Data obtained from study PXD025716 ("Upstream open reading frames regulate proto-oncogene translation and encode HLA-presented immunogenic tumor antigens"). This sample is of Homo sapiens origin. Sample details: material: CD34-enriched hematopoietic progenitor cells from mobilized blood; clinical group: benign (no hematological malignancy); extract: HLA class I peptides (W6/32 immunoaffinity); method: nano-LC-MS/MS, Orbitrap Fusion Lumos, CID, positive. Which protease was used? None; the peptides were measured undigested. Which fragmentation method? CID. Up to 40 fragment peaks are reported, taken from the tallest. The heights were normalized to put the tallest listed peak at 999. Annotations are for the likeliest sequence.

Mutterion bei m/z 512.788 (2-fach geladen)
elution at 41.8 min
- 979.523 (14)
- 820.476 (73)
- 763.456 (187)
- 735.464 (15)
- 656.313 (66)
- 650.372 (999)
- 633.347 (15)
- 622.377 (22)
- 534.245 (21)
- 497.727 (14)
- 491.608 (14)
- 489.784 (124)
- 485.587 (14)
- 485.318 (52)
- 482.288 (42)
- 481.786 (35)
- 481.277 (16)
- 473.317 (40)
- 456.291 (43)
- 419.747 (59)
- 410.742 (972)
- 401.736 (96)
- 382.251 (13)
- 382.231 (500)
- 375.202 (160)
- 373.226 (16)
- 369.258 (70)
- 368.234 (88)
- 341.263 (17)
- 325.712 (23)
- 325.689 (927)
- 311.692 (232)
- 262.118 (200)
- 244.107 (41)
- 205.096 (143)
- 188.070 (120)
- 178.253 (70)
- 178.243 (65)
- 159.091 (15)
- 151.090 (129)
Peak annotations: y1 at 205.096 | y2 at 262.118 | y3 at 375.202 | y6 at 656.313 | b3 at 369.258 | b4 at 456.291 | b6 at 650.372 | b6^2 at 325.689 | b7 at 763.456 | b7^2 at 382.231 | b8 at 820.476 | b8^2 at 410.742 | y2-18 at 244.107 | b6-17 at 633.347 | b7-18^2 at 373.226 | b8-18^2 at 401.736 | a3 at 341.263 | a6 at 622.377 | a7 at 735.464 | immonium W at 159.091
Candidates:
1. RVISGHLGW (99%)
Formula: C47H73N15O11; Monoisotopic mass: 1023.5614 Da; Intensity explained: 79%; Cleavages seen: 5 of 8; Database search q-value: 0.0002; Taxon: Homo sapiens; Order taken from the database: R1-I3, G5-H6